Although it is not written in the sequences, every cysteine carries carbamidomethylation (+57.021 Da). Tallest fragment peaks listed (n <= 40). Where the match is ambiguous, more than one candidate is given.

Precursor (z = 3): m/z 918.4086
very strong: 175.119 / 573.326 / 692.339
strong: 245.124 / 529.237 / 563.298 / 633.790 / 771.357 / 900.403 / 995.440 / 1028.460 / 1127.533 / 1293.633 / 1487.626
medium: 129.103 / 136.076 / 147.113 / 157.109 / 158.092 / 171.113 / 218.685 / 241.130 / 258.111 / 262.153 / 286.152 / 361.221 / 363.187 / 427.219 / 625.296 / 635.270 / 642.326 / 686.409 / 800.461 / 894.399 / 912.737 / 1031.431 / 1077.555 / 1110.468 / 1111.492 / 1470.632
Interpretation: RENELEEQVMNDRDTSDEMAVSR
Est. probability: 0.99
PTMs: none | Calculated mass: 2752.2028 Da | Explained intensity: 70% | Bond coverage: 16 of 22 | Protein match: Translation initiation factor IF-2 (infB, B4F2B9) | Species: Proteus mirabilis | Order taken from the database: R1-E2, N3-E4, M10-D12, S16-D17, M19-A20
Annotation:
- 157.109: y1-H2O
- 158.092: y1-NH3
- 171.113: internal-AV
- 175.119: y1
- 245.124: y2-NH3
- 258.111: internal-EQ
- 262.153: y2
- 286.152: b2
- 361.221: y3
- 529.237: b4
- 563.298: y5
- 625.296: b5-NH3
- 633.790: y11++
- 642.326: b5
- 692.339: y6
- 771.357: b6
- 894.399: y8
- 900.403: b7
- 912.737: p-NH3+++
- 995.440: y9
- 1028.460: b8
- 1031.431: b17++
- 1110.468: y10
- 1127.533: b9
- 1470.632: b12-NH3
- 1487.626: b12

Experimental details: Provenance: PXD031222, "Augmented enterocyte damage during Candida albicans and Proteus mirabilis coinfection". The study covers Candida albicans and Proteus mirabilis HI4320. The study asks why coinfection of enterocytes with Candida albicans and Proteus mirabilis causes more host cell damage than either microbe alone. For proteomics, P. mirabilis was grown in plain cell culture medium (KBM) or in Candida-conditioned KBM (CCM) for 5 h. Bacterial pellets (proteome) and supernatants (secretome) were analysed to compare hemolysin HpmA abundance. Conditions of this sample: strain: HI4320; medium: KBM cell culture medium; treatment: none (unconditioned medium); time: 5 h. The enzyme used for digestion was trypsin. Run on Q Exactive HF.